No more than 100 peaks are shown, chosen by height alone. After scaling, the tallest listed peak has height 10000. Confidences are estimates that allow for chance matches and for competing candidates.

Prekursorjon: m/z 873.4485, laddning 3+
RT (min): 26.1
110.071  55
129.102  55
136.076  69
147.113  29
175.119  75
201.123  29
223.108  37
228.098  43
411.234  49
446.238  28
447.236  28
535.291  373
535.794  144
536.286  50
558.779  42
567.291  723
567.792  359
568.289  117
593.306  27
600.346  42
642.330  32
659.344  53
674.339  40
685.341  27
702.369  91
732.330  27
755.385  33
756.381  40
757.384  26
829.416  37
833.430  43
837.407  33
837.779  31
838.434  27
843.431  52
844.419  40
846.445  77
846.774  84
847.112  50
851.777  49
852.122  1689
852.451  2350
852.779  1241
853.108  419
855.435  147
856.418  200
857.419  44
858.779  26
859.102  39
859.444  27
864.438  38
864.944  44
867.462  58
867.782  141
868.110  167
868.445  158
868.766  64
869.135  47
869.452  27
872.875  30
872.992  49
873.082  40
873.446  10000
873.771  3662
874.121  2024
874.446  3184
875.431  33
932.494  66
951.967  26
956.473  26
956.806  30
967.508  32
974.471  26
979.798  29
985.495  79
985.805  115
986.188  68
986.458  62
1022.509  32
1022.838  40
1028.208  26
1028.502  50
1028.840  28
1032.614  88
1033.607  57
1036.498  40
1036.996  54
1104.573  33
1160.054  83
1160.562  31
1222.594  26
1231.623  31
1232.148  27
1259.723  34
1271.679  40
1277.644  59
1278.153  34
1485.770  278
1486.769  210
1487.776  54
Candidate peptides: {"RVGGATYQVPLEVDPARSESLAM[+15.9949]R": "90%"}
Modifications: oxidation on M23
Theoretical neutral mass: 2617.3282 Da
Explained intensity: 61%
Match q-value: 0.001
Assignments:
175.119: y1
593.306: y5
567.291: y10^2
674.339: y12^2
1231.623: y23^2
833.430: b8
932.494: b9
1271.679: b12
1485.770: b14
535.291: y10-CH4SO^2
558.779: y10-NH3^2
1104.573: b21-H2O^2
852.122: p-CH4SO^3
867.782: p-NH3^3
873.446: p^3
136.076: imm. Y
535.794: y10-CH4SO^2 iso1
567.792: y10^2 iso1
568.289: y10^2 iso2
852.451: p-CH4SO^3 iso1
852.779: p-CH4SO^3 iso2
853.108: p-CH4SO^3 iso3
868.110: p-NH3^3 iso1
868.445: p-NH3^3 iso2
1486.769: b14 iso1
1487.776: b14 iso2

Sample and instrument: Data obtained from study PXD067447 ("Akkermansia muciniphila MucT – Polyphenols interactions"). Sample source (organism): Akkermansia muciniphila ATCC BAA-835. Experimental condition: strain: MucT (ATCC BAA-835); material: cells; medium: basal medium; treatment: vehicle control; time: 12 h. Proteins were cut into peptides with trypsin. Instrument: Orbitrap Exploris 480, HCD.